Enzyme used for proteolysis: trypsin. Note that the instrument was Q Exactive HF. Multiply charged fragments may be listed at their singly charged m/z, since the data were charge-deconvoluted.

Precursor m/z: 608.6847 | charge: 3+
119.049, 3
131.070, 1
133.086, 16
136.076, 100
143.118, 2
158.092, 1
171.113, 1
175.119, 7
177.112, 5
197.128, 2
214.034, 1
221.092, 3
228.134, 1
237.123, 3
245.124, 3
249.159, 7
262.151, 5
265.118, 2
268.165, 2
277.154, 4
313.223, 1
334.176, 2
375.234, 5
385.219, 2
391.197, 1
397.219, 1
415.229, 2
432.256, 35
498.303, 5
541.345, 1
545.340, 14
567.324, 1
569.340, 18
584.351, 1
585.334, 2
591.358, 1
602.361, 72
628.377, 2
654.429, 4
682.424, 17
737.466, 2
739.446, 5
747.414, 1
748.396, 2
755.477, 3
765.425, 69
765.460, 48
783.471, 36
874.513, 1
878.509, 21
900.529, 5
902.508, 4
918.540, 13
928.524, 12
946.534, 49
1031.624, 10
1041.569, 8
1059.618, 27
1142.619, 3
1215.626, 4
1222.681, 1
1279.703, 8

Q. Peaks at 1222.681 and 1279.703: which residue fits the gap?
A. With a residue mass of 57.021, glycine (G) matches the gap of 57.022.

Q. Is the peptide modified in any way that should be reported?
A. The answer is no.

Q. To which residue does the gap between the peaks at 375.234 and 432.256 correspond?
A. Gap of 57.022 observed, consistent with residue mass 57.021 for glycine (G).

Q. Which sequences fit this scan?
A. RVEIALTYLYGIGLSR [99%]

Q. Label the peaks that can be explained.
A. 136.08 [imm(Y)] | 143.12 [GI-CO internal] | 158.09 [y1-NH3+] | 171.11 [GI internal] | 175.12 [y1+] | 221.09 [YG internal] | 228.13 [GIG internal] | 237.12 [TY-CO internal] | 245.12 [y2-NH3+] | 249.16 [YL-CO internal] | 262.15 [y2+] | 265.12 [TY internal] | 277.15 [YL internal] | 334.18 [LYG internal] | 375.23 [y3+] | 385.22 [b3+] | 391.20 [YGIG internal] | 415.23 [y4-NH3+] | 432.26 [y4+] | 498.30 [b4+] | 541.35 [a5+] | 545.34 [y5+] | 569.34 [b5+] | 584.35 [y6-H2O+] | 585.33 [y6-NH3+] | 602.36 [y6+] | 654.43 [a6+] | 682.42 [b6+] | 747.41 [y7-H2O+] | 748.40 [y7-NH3+] | 755.48 [a7+] | 765.43 [y7+] | 765.46 [b7-H2O+] | 783.47 [b7+] | 878.51 [y8+] | 918.54 [a8+] | 928.52 [b8-H2O+] | 946.53 [b8+] | 1031.62 [a9+] | 1041.57 [y9+] | 1059.62 [b9+] | 1142.62 [y10+] | 1222.68 [b10+] | 1279.70 [b11+]

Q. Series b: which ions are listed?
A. b3, b4, b5, b6, b7, b8, b9, b10 and b11.